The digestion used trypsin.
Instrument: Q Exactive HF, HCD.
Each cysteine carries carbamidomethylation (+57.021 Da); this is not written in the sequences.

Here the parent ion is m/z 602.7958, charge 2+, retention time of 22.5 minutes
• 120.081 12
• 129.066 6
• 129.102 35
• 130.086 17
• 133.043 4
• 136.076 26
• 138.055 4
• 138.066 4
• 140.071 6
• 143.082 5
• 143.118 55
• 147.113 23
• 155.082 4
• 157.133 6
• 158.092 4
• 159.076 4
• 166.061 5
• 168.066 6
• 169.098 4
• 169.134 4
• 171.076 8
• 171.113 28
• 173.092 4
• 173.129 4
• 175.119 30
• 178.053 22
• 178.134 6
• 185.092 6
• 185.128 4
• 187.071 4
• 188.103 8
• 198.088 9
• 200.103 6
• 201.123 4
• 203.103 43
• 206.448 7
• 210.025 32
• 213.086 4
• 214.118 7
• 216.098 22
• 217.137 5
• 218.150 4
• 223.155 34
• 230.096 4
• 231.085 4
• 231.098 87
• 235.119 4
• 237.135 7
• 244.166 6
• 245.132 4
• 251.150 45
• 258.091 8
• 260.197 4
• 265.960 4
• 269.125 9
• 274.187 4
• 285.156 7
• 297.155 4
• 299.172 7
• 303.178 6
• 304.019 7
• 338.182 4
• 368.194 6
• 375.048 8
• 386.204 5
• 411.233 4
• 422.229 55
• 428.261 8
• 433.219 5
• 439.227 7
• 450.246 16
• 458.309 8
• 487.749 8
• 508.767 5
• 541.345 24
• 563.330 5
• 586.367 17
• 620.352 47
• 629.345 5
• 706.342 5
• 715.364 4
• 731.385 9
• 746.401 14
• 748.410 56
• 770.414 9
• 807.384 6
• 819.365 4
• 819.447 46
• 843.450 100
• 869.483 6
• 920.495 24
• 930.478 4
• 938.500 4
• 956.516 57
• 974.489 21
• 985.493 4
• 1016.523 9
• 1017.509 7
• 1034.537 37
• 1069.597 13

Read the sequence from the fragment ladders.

Precursor m/z 602.7958, charge 2+, neutral mass 1203.577 Da.

y fragments, read from the C-terminus, starting with one water and one proton (19.018):
y1 175.119: +156.101 = R
y2 274.187: +99.068 = V
y4 458.309: +184.122 = a mass that would fit A + L/I
y5 586.367: +128.058 = Q
y6 746.401: +160.034 = C(+57.02)
y7 843.450: +97.049 = P
y8 974.489: +131.039 = M
Difference between MH+ and the last y ion: 230.10 = a mass that would fit E + T, or M + V

These steps get as far as [230.10]MPCQ[184.122]VR, leaving the gaps open.

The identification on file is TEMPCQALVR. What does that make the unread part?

The gap of 230.10 is TE, calculated 230.090.
The gap of 184.122 is AL, calculated 184.121.
Whole peptide: calculated 1203.574 Da, measured 1203.577.

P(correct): 99%
Fragment assignments: 175.119 -> y1 | 274.187 -> y2 | 458.309 -> y4 | 586.367 -> y5 | 746.401 -> y6 | 843.450 -> y7 | 422.229 -> y7 2+ | 974.489 -> y8 | 487.749 -> y8 2+ | 231.098 -> b2 | 158.092 -> y1-NH3 | 213.086 -> b2-H2O | 203.103 -> a2 | 133.043 -> C(cam) immonium